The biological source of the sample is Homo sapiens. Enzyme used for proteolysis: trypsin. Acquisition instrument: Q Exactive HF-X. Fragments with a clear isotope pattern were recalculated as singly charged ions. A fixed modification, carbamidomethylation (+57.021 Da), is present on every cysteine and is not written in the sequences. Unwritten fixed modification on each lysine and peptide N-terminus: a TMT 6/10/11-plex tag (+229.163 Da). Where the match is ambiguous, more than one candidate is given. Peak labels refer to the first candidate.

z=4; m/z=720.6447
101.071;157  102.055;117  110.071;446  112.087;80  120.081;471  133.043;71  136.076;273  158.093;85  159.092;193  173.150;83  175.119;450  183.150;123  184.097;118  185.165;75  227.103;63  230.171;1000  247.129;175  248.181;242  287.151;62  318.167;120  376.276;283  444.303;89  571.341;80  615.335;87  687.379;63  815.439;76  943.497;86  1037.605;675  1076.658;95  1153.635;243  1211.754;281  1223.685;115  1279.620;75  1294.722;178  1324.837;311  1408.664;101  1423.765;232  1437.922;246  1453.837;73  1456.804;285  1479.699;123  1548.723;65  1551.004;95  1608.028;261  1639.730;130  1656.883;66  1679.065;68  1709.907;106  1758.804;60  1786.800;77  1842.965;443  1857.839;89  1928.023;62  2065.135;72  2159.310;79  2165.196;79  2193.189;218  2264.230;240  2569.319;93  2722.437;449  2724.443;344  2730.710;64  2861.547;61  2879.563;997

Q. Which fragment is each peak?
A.
175.119,y1
687.379,y6
815.439,y7
943.497,y8
1153.635,y10
1456.804,y12
1656.883,y14
1842.965,y15
1037.605,b5
1223.685,b6
1294.722,b7
1423.765,b8
2065.135,b13
2193.189,b14
2264.230,b15
158.093,y1-17
1709.907,b10-17
2165.196,a14
2879.563,parent
101.071,immonium Q
102.055,immonium E
112.087,immonium R-17
120.081,immonium F
159.092,immonium W
230.171,tag ion

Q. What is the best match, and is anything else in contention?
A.
- SKTFDWAEFRPIQQALAQER - 0.99

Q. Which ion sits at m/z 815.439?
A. The peak at m/z 815.439 belongs to y7, i.e. the last 7 residues (QALAQER), charge 1+.

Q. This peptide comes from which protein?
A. Myosin phosphatase Rho-interacting protein (MPRIP, Q6WCQ1), residues 540 to 559.

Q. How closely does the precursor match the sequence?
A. Using the theoretical m/z of 720.6447, one obtains an error of 0.0 ppm.

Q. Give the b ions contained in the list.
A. b5, b6, b7, b8, b13, b14 and b15.